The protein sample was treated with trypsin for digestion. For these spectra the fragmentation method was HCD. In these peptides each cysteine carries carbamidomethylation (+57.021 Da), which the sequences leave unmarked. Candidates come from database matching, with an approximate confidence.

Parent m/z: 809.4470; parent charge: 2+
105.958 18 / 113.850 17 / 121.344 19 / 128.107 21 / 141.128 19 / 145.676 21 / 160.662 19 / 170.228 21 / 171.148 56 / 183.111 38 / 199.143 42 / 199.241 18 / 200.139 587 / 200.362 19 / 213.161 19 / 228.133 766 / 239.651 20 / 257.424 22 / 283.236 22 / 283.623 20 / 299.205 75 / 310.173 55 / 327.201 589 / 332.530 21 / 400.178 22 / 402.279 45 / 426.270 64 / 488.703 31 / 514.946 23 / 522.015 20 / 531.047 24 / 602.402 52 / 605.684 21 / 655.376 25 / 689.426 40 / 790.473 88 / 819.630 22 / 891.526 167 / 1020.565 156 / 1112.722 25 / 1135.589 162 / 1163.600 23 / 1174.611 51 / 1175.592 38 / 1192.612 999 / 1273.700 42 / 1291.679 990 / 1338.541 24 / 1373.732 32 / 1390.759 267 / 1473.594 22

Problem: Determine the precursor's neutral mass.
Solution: 1616.879 Da = 2 × (m/z − 1.00728).

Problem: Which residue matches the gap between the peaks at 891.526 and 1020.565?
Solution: A residue mass of 129.043, that of glutamate (E), matches the observed gap of 129.039.

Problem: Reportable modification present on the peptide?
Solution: No, nothing to report.

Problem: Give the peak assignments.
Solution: 402.279 (y(3) +RVK) | 602.402 (y(5) +SL) | 689.426 (y(6) +S) | 790.473 (y(7) +T) | 891.526 (y(8) +T) | 1020.565 (y(9) +E) | 1135.589 (y(10) +D) | 1192.612 (y(11) +G) | 1291.679 (y(12) +V) | 1390.759 (y(13) +V) | 228.133 (b(2) +NL) | 327.201 (b(3) +V) | 426.270 (b(4) +V) | 1174.611 (y(11)-H2O) | 1175.592 (y(11)-NH3) | 1373.732 (y(13)-NH3) | 310.173 (b(3)-NH3) | 200.139 (a(2)) | 299.205 (a(3)) | 171.148 (internal VV-CO) | 199.143 (internal VV) | 213.161 (internal LV)

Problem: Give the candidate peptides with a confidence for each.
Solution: {"NLVVGDETTSSLRVK": 0.99}

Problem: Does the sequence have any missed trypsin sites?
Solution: 1 altogether: after R13.